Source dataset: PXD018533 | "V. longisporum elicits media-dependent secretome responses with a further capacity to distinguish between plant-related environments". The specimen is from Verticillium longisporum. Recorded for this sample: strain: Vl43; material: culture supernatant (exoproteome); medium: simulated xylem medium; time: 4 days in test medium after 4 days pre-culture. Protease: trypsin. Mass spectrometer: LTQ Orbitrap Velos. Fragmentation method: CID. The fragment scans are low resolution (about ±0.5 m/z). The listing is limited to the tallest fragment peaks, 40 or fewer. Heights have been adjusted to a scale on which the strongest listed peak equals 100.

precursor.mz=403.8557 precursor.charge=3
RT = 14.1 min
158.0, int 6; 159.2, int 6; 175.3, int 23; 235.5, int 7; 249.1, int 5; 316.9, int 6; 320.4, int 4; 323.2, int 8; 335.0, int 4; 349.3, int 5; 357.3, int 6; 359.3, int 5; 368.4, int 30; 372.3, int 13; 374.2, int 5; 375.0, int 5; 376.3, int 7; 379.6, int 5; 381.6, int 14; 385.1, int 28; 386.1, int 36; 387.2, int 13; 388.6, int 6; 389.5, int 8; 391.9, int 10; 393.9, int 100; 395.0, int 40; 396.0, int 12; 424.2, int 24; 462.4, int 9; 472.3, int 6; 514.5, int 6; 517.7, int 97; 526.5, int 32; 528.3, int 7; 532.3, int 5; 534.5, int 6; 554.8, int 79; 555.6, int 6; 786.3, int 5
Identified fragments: 786.3: y(6)+, 393.9: y(6)++, 462.4: y(7)++ +H, 526.5: y(8)++ +Q, 554.8: y(9)++ +G, 159.2: b(2)+ +TG, 532.3: b(9)++, 385.1: y(6)-NH3++ or y(6)-H2O++, 424.2: b(4)+ or b(7)++
Candidate sequences:
* TGQHPYYSEK (0.99)
Molecular formula: C54H76N14O18; Calculated mass: 1208.5462 Da; Mass error: -0.8 ppm; Neutral mass: 1208.545 Da